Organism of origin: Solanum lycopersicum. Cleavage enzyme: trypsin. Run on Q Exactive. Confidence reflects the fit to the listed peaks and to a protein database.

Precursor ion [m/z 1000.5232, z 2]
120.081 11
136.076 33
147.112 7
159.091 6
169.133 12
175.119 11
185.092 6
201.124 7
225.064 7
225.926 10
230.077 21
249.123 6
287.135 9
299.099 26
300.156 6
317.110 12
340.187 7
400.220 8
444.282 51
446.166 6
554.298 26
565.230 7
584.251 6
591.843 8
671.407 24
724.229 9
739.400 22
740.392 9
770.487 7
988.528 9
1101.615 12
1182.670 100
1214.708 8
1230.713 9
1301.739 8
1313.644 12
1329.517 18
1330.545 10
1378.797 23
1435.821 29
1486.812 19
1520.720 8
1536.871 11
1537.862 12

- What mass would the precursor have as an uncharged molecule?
  1999.032 Da; that is (m/z − 1.00728) times 2.

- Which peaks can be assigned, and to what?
    120.081 imm. F
  147.112 y1
  185.092 PS internal
  201.124 SL internal
  230.077 b2
  249.123 FT internal
  299.099 b3-H2O
  317.110 b3
  444.282 y4
  446.166 b4-H2O
  565.230 b5
  591.843 y11++
  671.407 y6
  770.487 y7
  1182.670 y11
  1378.797 y13
  1435.821 y14
  1536.871 y15
  1537.862 y15 13C

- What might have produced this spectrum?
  {"DNSFTGPVPDSLVNLPSLK": 0.99}

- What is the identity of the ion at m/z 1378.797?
  The ion y13 gives the peak at m/z 1378.797; it corresponds to the last 13 residues (PVPDSLVNLPSLK), charge 1+.

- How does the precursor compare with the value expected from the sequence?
  Theory gives m/z 1000.5204; the error is then +2.8 ppm.

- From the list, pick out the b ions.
  b2, b3 and b5.

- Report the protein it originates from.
  non-specific serine/threonine protein kinase (A0A3Q7ESS4), residues 710 to 728.